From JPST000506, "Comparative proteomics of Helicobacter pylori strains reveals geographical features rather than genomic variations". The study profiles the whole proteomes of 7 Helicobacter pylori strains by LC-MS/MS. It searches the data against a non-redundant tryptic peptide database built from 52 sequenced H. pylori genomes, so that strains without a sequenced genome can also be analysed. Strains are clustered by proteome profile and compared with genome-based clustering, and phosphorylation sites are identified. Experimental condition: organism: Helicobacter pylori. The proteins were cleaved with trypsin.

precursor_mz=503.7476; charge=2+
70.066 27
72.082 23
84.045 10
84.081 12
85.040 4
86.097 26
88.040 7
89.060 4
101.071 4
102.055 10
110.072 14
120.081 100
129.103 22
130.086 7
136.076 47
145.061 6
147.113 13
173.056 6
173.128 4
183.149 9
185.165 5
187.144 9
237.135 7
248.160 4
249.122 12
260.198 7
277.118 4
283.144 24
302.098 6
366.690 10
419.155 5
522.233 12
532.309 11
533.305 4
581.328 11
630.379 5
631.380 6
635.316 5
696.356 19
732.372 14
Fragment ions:
84.081: imm. K-NH3
86.097: imm. L/I
88.040: imm. D
120.081: imm. F
129.103: y1-H2O
130.086: y1-NH3
136.076: imm. Y
147.113: y1
260.198: y2
283.144: a2
581.328: y5
696.356: y6
Best candidate: FYDYGTIK
Match confidence: very high
PTMs: none | Error: -0.1 ppm | Intensity explained: 55% | Bond coverage: 4 of 7 | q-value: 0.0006 | Observed mass: 1005.481 Da | Residues the ladder does not order: F1-Y2, Y4-T6